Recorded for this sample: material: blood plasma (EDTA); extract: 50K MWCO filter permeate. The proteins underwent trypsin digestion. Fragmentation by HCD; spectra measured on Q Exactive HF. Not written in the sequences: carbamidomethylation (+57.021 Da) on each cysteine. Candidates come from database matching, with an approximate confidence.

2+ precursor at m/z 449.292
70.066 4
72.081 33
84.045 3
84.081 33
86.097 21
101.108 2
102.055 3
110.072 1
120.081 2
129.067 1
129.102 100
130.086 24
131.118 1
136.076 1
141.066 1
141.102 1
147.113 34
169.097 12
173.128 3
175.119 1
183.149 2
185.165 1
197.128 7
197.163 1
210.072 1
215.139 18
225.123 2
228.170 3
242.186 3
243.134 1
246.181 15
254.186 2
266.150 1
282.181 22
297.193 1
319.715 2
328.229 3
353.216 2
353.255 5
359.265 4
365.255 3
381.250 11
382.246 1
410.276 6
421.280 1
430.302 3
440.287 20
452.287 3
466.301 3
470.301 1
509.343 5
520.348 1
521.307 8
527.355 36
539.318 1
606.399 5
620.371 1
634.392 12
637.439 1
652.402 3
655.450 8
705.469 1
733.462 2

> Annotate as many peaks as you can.
y1 +K 147.113; y2 +V 246.181; y3 +I 359.265; y4 +A 430.302; y5 +P 527.355; y6 +K 655.450; y6²⁺ 328.229; b2 +EL 243.134; b5 +KPA 539.318; b6 +I 652.402; y1-H2O 129.102; y1-NH3 130.086; y2-H2O 228.170; y6-NH3²⁺ 319.715; b2-H2O 225.123; b3-H2O 353.216; b5-H2O 521.307; b6-H2O 634.392; b7-H2O 733.462; a1 102.055; a2 215.139; precursor-H2O²⁺ 440.287; int(PA-CO) 141.102; int(PA) 169.097; int(LK) 242.186; int(PAI) 282.181; int(KPA) 297.193; int(PAIV) 381.250; int(LKPA) 410.276; immonium P 70.066; immonium V 72.081; immonium E-H2O 84.045; immonium K-NH3 84.081; immonium L/I 86.097; immonium K 101.108

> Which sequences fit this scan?
ELKPAIVK
Reliability: confident, 99%

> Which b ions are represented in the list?
b2, b5 and b6.

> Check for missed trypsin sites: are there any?
Zero.

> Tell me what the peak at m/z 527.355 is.
The annotation at m/z 527.355 is y5, which stands for the last 5 residues (PAIVK), charge 1+.